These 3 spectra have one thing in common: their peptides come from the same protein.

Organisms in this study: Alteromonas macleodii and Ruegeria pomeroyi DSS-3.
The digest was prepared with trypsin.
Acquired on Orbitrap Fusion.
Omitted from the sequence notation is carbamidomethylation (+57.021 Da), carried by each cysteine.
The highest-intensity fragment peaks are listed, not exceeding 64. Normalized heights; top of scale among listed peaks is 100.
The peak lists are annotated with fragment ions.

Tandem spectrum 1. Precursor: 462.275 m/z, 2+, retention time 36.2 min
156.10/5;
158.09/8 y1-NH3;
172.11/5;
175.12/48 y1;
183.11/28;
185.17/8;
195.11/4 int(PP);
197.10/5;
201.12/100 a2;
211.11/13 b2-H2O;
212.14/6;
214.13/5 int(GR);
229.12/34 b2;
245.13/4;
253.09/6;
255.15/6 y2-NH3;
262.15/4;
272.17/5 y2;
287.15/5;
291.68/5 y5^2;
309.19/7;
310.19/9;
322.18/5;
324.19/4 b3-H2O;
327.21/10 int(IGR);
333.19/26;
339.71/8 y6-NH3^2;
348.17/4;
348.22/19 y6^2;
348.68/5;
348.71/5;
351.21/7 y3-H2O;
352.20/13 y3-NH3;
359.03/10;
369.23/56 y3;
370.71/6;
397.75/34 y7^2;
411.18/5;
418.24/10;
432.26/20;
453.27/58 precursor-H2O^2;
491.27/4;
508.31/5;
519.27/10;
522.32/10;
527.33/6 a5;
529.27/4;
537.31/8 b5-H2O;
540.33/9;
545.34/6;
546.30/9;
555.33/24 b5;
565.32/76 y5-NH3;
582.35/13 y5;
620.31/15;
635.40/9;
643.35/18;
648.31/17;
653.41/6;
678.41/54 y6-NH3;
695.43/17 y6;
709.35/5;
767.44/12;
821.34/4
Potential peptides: {"EVIGRPPR": "99%"}
Further peaks fit a co-eluting peptide: FRSQEPPQTAAR/3 at m/z 463.24, with 418.24: y4, 519.27: b4, 643.35: y6, 648.31: b5

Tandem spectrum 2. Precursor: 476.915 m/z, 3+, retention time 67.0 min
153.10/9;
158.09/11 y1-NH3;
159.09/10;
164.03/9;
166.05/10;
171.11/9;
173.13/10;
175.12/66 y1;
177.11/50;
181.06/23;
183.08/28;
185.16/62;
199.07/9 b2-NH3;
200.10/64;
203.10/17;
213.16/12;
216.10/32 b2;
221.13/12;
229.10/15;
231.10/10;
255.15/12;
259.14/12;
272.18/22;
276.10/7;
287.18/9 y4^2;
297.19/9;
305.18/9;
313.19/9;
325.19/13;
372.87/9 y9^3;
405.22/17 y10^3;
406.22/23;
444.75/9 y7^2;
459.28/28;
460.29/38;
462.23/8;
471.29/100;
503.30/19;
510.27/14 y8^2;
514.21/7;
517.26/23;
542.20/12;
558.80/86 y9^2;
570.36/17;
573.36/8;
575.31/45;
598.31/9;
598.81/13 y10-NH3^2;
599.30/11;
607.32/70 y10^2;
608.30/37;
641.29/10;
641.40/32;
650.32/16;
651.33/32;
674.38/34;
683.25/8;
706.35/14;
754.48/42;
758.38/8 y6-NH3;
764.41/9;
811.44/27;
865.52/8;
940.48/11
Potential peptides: {"SQPPMISDELRR": "98%"}

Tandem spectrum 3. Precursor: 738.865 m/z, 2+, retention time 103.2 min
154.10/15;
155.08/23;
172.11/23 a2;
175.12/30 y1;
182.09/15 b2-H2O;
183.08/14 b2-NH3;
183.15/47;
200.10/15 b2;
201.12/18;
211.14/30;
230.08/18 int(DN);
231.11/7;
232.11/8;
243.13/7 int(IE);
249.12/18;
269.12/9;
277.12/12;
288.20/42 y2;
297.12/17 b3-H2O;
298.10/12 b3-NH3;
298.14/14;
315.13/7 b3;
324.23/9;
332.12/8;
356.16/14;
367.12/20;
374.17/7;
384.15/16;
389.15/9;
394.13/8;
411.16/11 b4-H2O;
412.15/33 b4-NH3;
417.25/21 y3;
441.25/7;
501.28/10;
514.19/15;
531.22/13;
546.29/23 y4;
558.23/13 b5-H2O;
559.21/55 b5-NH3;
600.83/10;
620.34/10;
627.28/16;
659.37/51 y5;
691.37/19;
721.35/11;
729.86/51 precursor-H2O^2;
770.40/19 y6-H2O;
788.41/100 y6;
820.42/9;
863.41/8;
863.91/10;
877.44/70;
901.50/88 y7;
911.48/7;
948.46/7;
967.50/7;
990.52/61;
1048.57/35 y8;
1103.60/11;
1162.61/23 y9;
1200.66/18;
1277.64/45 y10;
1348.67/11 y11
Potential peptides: {"QADNFIELEELR": "90%"}
Further peaks fit a co-eluting peptide: EFPILGEASLASSR/2 at m/z 738.89, with 277.12: b2, 374.17: b3, 620.34: y6, 691.37: y7, 820.42: y8, 877.44: y9, 990.52: y10, 1103.60: y11, 1200.66: y12

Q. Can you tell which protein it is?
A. NYN domain-containing protein (SPO3206, Q5LNJ8, Ruegeria pomeroyi).

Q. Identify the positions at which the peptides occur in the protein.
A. SQPPMISDELRR (145-156), QADNFIELEELR (157-168), EVIGRPPR (169-176).

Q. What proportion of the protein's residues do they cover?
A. Out of 190 residues, 32; that is 17%.